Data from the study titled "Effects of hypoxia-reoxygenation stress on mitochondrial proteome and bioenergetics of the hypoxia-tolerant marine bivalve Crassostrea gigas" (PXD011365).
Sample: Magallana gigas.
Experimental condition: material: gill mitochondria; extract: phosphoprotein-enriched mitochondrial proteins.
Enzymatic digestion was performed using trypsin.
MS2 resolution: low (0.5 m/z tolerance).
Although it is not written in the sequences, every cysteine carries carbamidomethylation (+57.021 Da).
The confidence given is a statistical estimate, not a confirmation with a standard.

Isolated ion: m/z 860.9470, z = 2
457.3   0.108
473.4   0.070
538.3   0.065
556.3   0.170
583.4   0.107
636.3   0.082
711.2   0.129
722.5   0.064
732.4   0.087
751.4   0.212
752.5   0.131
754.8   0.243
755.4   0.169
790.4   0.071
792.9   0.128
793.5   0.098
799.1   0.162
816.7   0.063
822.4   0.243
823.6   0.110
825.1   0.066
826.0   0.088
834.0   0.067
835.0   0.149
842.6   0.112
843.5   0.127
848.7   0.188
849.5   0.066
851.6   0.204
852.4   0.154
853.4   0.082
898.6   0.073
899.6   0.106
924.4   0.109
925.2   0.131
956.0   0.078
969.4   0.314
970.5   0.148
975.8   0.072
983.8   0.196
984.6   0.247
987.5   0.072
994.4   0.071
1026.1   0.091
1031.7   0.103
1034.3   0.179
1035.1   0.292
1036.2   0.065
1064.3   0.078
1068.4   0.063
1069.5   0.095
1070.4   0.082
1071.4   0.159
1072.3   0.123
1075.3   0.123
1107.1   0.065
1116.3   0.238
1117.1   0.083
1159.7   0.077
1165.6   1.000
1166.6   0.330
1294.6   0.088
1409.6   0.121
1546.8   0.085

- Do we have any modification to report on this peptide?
  No modification to report.

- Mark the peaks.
  473.4 -> y_4 | 538.3 -> b_5-H2O | 556.3 -> b_5 | 583.4 -> y_10++ | 636.3 -> y_5 | 751.4 -> y_6 | 822.4 -> y_7 | 823.6 -> y_7 M+1 | 899.6 -> b_8 | 969.4 -> y_8 | 1165.6 -> y_10 | 1166.6 -> y_10 M+1 | 1294.6 -> y_11 | 1409.6 -> y_12 | 1546.8 -> b_14

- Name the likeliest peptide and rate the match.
  - LVVDEPVFADYAQVR (99%)

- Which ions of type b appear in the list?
  b5, b8 and b14.

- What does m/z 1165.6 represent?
  At m/z 1165.6 the ion is y_10, which denotes the last 10 residues (PVFADYAQVR), charge 1+.

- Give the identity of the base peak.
  m/z: 1165.6 | Ion: y_10 | Description: the last 10 residues (PVFADYAQVR), charge 1+